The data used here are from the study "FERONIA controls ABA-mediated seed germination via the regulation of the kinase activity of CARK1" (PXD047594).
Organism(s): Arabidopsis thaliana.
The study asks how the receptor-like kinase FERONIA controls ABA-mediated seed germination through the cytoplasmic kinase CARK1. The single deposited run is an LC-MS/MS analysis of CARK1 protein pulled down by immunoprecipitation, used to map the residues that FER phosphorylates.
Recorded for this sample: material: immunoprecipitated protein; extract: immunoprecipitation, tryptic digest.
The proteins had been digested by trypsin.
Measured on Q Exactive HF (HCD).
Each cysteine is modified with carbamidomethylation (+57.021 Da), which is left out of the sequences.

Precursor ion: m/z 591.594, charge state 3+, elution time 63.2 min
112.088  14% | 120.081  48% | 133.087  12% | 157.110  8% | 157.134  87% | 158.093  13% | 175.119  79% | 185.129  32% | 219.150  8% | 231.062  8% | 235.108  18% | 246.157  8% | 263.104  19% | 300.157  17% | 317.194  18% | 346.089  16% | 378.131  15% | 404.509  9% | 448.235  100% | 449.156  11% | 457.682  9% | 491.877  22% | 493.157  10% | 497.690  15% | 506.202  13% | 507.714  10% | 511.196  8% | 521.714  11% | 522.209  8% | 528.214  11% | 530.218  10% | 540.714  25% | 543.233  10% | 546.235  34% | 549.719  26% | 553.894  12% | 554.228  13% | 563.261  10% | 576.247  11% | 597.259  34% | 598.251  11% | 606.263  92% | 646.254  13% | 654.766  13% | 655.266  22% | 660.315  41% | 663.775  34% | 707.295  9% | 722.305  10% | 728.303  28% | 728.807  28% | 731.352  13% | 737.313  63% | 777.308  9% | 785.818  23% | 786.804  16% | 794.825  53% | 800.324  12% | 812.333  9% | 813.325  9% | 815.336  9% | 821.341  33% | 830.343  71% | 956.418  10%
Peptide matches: not identified
Measured neutral mass: 1771.760 Da